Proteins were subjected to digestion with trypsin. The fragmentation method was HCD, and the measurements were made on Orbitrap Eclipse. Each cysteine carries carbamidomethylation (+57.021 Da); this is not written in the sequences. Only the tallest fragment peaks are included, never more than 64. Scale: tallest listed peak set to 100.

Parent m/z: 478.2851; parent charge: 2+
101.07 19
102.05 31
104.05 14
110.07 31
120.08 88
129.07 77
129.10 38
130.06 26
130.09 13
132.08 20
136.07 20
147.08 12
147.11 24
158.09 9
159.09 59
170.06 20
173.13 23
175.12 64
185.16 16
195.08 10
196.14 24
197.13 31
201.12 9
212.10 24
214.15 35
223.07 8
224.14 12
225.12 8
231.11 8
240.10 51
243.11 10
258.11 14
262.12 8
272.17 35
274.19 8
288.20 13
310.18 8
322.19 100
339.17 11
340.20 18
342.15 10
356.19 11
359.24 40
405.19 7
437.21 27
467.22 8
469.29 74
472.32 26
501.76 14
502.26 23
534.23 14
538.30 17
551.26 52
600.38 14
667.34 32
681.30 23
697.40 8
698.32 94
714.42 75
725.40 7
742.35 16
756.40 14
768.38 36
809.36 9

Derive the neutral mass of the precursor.
That works out to 954.556 Da: (m/z − 1.00728) × 2.

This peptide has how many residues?
Residue count: 8.

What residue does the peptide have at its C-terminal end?
R, that is, arginine.

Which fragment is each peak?
175.12 -> y1+ +R; 288.20 -> y2+ +I; 359.24 -> y3+ +A; 472.32 -> y4+ +I; 600.38 -> y5+ +Q; 714.42 -> y6+ +N; 356.19 -> b3+ +QIN; 158.09 -> y1-NH3+; 697.40 -> y6-NH3+; 224.14 -> b2-H2O+; 225.12 -> b2-NH3+; 339.17 -> b3-NH3+; 467.22 -> b4-NH3+; 101.07 -> a1+; 214.15 -> a2+; 469.29 -> p-H2O++

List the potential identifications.
QINQIAIR
Confidence: 99%